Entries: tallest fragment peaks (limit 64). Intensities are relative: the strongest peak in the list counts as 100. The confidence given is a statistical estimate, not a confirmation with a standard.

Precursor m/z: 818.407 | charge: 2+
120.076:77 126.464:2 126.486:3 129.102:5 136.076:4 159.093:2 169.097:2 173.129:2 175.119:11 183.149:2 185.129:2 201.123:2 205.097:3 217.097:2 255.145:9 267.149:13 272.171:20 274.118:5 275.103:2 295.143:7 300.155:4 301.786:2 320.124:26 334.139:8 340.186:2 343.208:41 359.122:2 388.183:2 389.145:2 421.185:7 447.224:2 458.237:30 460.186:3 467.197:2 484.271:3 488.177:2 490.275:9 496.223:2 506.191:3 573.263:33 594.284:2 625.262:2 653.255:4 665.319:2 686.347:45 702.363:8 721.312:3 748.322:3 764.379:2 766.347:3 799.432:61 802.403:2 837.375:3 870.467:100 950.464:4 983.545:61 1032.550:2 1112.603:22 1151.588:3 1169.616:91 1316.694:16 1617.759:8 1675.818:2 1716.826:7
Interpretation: GDFFGELALLN[Deamidated]DAPR
Estimated probability: 99%
PTMs: deamidation on N11
Monoisotopic mass: 1634.7940 Da
Intensity explained: 77%
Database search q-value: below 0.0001
Order not fixed by the main ion series: G1-F3
Interpreted peaks: 870.467 is y8 | 1169.616 is y11 | 983.545 is y9 | 799.432 is y7 | 686.347 is y6 | 343.208 is y3 | 573.263 is y5 | 458.237 is y4 | 320.124 is b3 | 1112.603 is y10 | 272.171 is y2 | 1316.694 is y12 | 267.149 is FF-CO internal | 175.119 is y1 | 255.145 is y2-NH3 | 334.139 is FGE internal | 295.143 is FF internal | 950.464 is b9 | 300.155 is GEL internal | 653.255 is b6 | 748.322 is b7-H2O | 837.375 is b8 | 766.347 is b7 | 205.097 is FG internal | 447.224 is FGEL internal | 467.197 is b4 | 625.262 is a6 | 185.129 is LA internal | 169.097 is AP internal

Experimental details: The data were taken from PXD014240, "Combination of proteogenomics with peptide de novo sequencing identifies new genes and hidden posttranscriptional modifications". Origin (species): Sordaria macrospora. The sample: strain: R19027 (wild type); genotype: wild type; genome: PRJNA391581; material: mycelium; time: 7 days; medium: BMM liquid medium; method: trypsin digestion, pH 8. The proteins underwent trypsin digestion.